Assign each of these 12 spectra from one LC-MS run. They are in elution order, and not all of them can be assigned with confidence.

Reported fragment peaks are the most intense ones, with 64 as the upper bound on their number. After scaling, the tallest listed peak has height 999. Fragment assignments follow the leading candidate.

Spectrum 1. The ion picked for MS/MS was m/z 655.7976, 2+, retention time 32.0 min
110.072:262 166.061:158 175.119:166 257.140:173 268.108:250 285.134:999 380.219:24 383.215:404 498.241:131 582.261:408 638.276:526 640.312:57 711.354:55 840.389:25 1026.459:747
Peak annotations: 285.134 -> b2, 1026.459 -> y10, 582.261 -> y11^2, 383.215 -> y3, 110.072 -> H immonium, 257.140 -> a2, 175.119 -> y1, 498.241 -> y4, 640.312 -> y6, 711.354 -> y7, 840.389 -> y8
Proposed sequence: FHGEEAAAN[+0.9840]AHR
Chance of being right: 98%
Modified residues: deamidation on N9 | Molecular formula: C55H79N19O19 | Calculated monoisotopic mass: 1309.5800 Da | Bond coverage: 8 of 11 | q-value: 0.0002 | Protein's organism: Pseudomonas putida | Stretches of unproven order: G3-E4, A10-H11

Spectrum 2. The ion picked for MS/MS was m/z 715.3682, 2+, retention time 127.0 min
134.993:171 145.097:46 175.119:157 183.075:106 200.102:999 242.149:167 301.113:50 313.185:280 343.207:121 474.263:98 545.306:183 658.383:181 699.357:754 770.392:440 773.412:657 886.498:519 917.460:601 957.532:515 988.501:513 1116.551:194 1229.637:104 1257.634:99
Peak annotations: 200.102 -> b2, 699.357 -> y6, 917.460 -> y8, 988.501 -> y9, 770.392 -> y7, 313.185 -> b3, 1116.551 -> y10, 242.149 -> internal QL, 175.119 -> y1, 343.207 -> y3, 183.075 -> b2-NH3, 1229.637 -> y11
Proposed sequence: AQLQAFAPMQPAR picked at isotope +1
Chance of being right: 90%
Modified residues: none | Molecular formula: C63H101N19O17S | Calculated monoisotopic mass: 1427.7344 Da | Bond coverage: 8 of 12 | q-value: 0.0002 | Protein's organism: Pseudomonas putida | Stretches of unproven order: A1-Q2, P8-Q10, P11-A12

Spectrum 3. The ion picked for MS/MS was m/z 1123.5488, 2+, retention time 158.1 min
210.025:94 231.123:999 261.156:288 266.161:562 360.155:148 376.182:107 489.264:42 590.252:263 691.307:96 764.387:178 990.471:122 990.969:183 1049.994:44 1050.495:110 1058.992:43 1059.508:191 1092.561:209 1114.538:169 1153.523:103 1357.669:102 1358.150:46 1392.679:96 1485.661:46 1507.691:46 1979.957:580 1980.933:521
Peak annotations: 1979.957 -> y18, 266.161 -> b2, 261.156 -> y2, 1092.561 -> y10, 990.969 -> y18^2 iso1, 764.387 -> y6, 1114.538 -> precursor-NH3^2, 360.155 -> internal PFD, 990.471 -> y18^2, 1050.495 -> y19-NH3^2, 376.182 -> y3, 1153.523 -> b10, 1392.679 -> y13, 1507.691 -> y14, 1049.994 -> b19^2, 1058.992 -> y19^2, 489.264 -> y4
Proposed sequence: KHPFDIDANDGASIFQIDNK picked at isotope +1
Chance of being right: 99%
Modified residues: none | Molecular formula: C99H149N27O33 | Calculated monoisotopic mass: 2244.0811 Da | Bond coverage: 10 of 19 | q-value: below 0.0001 | Protein's organism: Pseudomonas putida | Stretches of unproven order: P3-I6, A8-D10, G11-I14, F15-Q16

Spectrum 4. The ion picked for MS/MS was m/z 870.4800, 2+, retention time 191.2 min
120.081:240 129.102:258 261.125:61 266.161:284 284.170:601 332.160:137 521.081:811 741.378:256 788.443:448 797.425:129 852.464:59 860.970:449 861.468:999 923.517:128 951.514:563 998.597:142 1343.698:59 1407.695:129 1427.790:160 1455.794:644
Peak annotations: 861.468 -> precursor-NH3^2, 1455.794 -> b12, 284.170 -> y2, 951.514 -> b8, 860.970 -> precursor-H2O^2, 788.443 -> y6, 266.161 -> y2-H2O, 129.102 -> y1-H2O, 741.378 -> b6, 120.081 -> F immonium, 1427.790 -> a12, 923.517 -> a8
Proposed sequence: QRNWGVPIPFFLHK picked at isotope +1
Chance of being right: 60%

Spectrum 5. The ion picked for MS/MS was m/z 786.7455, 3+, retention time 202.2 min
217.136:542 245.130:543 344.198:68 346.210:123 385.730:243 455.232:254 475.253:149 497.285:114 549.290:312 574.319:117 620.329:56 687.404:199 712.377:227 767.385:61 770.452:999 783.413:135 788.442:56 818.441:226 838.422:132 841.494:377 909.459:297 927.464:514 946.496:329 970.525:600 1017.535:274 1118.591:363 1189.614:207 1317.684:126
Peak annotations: 245.130 -> internal ML, 217.136 -> internal ML-CO, 927.464 -> b10, 1118.591 -> y11, 946.496 -> y9, 549.290 -> b12^2, 909.459 -> b10-H2O, 1017.535 -> y10, 455.232 -> b10-H2O^2, 712.377 -> b7, 818.441 -> y8, 1189.614 -> y12, 687.404 -> y7, 475.253 -> y5, 783.413 -> b8, 1317.684 -> y14, 346.210 -> y4, 574.319 -> y6, 497.285 -> b4, 344.198 -> internal MLV, 620.329 -> b14^2
Proposed sequence: HFIVSGAASGLGAATAQMLVEAGAK picked at isotope +1
Chance of being right: 98%
Modified residues: none | Molecular formula: C103H169N29O32S | Calculated monoisotopic mass: 2356.2209 Da | Bond coverage: 15 of 24 | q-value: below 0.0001 | Protein's organism: Pseudomonas putida | Stretches of unproven order: H1-V4, S5-A7, S9-G10, A22-K25

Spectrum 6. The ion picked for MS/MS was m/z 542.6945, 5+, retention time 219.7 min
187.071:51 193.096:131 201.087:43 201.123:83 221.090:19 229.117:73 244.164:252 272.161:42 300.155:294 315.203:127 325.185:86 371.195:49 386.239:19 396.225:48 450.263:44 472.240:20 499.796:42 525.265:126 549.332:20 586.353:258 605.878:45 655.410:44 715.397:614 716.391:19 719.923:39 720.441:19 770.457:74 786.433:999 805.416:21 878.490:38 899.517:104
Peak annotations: 770.457 -> y13^2, 605.878 -> y10^2, 655.410 -> y11^2, 499.796 -> y8^2, 719.923 -> y12^2, 878.490 -> y15^2, 549.332 -> y9^2
Proposed sequence: GLGYVFTSQTDTEVIVHLIHHTLK picked at isotope +1
Chance of being right: 85%
Lower-ranked matches: GLGYVFTSQTDTEVIVHLLHHTLK picked at isotope +1 (confidence 5%)
The I/L forms fit the peaks equally well.
Modified residues: none | Molecular formula: C124H194N32O36 | Calculated monoisotopic mass: 2707.4334 Da | Bond coverage: 7 of 23 | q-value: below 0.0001 | Protein's organism: Pseudomonas putida | Stretches of unproven order: G1-Q9, T10-D11, H17-K24

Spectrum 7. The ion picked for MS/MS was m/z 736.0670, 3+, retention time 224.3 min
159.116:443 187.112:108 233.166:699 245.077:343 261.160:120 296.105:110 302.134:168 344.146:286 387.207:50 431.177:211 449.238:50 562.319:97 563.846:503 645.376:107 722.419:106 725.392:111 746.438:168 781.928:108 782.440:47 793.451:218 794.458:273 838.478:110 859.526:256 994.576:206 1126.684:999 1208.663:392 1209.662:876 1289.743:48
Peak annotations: 1126.684 -> y10, 563.846 -> y10^2, 159.116 -> a2, 245.077 -> internal DE, 344.146 -> internal VDE, 859.526 -> y7, 431.177 -> b4, 302.134 -> b3, 746.438 -> y6, 725.392 -> y12^2, 838.478 -> y14^2, 781.928 -> y13^2, 645.376 -> y11^2, 562.319 -> y4, 387.207 -> internal LLC[+57.0215], 449.238 -> y3, 1289.743 -> y11
Proposed sequence: SVDEVLLC[+57.0215]YPGILAIIHHR picked at isotope +1
Chance of being right: 99%
Modified residues: carbamidomethylation on C8 | Molecular formula: C100H161N27O27S | Calculated monoisotopic mass: 2204.1776 Da | Bond coverage: 11 of 18 | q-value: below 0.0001 | Protein's organism: Pseudomonas putida | Stretches of unproven order: S1-D3, P10-I12, A14-I15, H17-R19

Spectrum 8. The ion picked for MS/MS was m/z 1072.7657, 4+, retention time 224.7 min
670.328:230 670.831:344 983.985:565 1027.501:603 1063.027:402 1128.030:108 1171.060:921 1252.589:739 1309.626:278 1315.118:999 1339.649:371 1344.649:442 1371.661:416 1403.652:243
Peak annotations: 1171.060 -> y20^2, 1252.589 -> y21^2, 1027.501 -> y17^2, 983.985 -> y16^2, 1344.649 -> y23^2, 1371.661 -> b37^3, 1063.027 -> y18^2, 1403.652 -> b13
Proposed sequence: AEYDALAKPSENNPVALYSEASPEQFQLIVDKYEGMNR picked at isotope +1
Chance of being right: 55%

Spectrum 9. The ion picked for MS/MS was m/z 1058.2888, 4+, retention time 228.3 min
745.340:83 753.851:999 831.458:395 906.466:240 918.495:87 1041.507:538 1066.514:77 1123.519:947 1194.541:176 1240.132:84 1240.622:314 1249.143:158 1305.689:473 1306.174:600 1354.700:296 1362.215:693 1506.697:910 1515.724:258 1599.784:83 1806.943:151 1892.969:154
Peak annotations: 753.851 -> y14^2, 1123.519 -> y10, 1506.697 -> y14, 1362.215 -> b25^2, 1041.507 -> b10, 1305.689 -> b24^2, 1240.622 -> b23-NH3^2, 906.466 -> y8, 1194.541 -> y11, 1249.143 -> b23^2, 1892.969 -> b18, 1240.132 -> b23-H2O^2, 745.340 -> y14-NH3^2, 1066.514 -> y9
Proposed sequence: RTNLGQNAGEPNLLDVLSPDKYTILPNTAGC[+57.0215]FDAVEAVR picked at isotope +1
Chance of being right: 60%

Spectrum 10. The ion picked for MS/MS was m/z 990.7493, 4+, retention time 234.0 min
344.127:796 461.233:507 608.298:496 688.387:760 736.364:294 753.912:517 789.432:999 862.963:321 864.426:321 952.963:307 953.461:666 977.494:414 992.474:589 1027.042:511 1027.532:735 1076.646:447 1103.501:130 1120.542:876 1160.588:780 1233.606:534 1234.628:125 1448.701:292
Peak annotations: 789.432 -> b15^2, 1120.542 -> y9, 344.127 -> internal PMD, 688.387 -> b13^2, 953.461 -> y16^2 iso1, 992.474 -> y8, 1233.606 -> y10, 753.912 -> b14^2, 1027.042 -> b20^2, 461.233 -> y4, 608.298 -> y5, 1076.646 -> b10, 977.494 -> b19^2, 864.426 -> y7, 862.963 -> b16^2, 952.963 -> y16^2, 736.364 -> y6, 1448.701 -> y12, 1103.501 -> y9-NH3
Proposed sequence: AKVSLVHIVEPMAMAFGGDVPMDLSQLQQQQFDQAK picked at isotope +3
Chance of being right: 90%
Modified residues: none | Molecular formula: C174H278N46O53S3 | Calculated monoisotopic mass: 3955.9635 Da | Bond coverage: 15 of 35 | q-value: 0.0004 | Protein's organism: Pseudomonas putida | Stretches of unproven order: A1-E10, P11-A13, G17-D19, P21-L24, S25-Q26, D33-K36

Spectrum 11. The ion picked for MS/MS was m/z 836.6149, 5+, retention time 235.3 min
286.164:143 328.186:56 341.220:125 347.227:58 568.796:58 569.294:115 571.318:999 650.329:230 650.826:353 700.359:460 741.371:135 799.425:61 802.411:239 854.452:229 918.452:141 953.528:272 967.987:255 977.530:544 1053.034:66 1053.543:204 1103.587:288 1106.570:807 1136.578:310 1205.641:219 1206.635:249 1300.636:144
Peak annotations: 571.318 -> y5, 700.359 -> y6, 953.528 -> b9, 967.987 -> y18^2, 802.411 -> y15^2, 854.452 -> b8, 1053.543 -> y20^2 iso1, 286.164 -> y5^2, 918.452 -> y17^2, 741.371 -> b7, 1053.034 -> y20^2, 799.425 -> y7, 328.186 -> b3
Proposed sequence: LVDVAQDLVVTEIDC[+57.0215]GTDQGLVMTPHIEGGDVVEPLGER picked at isotope +3
Chance of being right: 85%
Modified residues: carbamidomethylation on C15 | Molecular formula: C178H291N47O64S2 | Calculated monoisotopic mass: 4175.0402 Da | Bond coverage: 11 of 38 | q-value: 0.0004 | Protein's organism: Pseudomonas putida | Stretches of unproven order: L1-D3, V4-D7, V10-Q19, G20-L21, M23-T24, P25-V32, P35-R39

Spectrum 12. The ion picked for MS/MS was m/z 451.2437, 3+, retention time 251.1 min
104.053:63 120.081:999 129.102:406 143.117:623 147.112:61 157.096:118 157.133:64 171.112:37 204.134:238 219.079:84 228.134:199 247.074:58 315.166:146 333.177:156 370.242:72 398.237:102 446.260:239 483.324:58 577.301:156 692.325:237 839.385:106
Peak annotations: 120.081 -> F immonium, 143.117 -> a2, 129.102 -> y1-H2O, 446.260 -> y4, 204.134 -> y2, 692.325 -> y6, 228.134 -> b3, 577.301 -> y5, 333.177 -> y3, 315.166 -> y3-H2O, 157.096 -> internal GV, 398.237 -> b5, 219.079 -> internal DM-CO, 370.242 -> a5, 104.053 -> M immonium, 147.112 -> y1, 247.074 -> internal DM, 171.112 -> b2
Proposed sequence: GLGVALFDMLEGK picked at isotope +2
Chance of being right: 99%
Modified residues: none | Molecular formula: C61H100N14O18S | Calculated monoisotopic mass: 1348.7061 Da | Bond coverage: 9 of 12 | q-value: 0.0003 | Protein's organism: Pseudomonas putida | Stretches of unproven order: G1-L2, V4-A5, L6-F7

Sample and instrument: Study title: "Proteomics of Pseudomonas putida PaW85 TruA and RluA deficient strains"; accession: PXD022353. Source organism: Pseudomonas putida KT2440. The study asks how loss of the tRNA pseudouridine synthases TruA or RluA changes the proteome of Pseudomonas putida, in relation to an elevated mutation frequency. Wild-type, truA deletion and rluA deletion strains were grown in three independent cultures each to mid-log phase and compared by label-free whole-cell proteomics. Conditions of this sample: strain: PaW85 (KT2440 isogenic); material: whole cells; genotype: rluA deletion; medium: M9 glucose + casamino acids; time: mid-log phase. The proteins were cleaved with trypsin. The mass spectrometer was LTQ Orbitrap XL.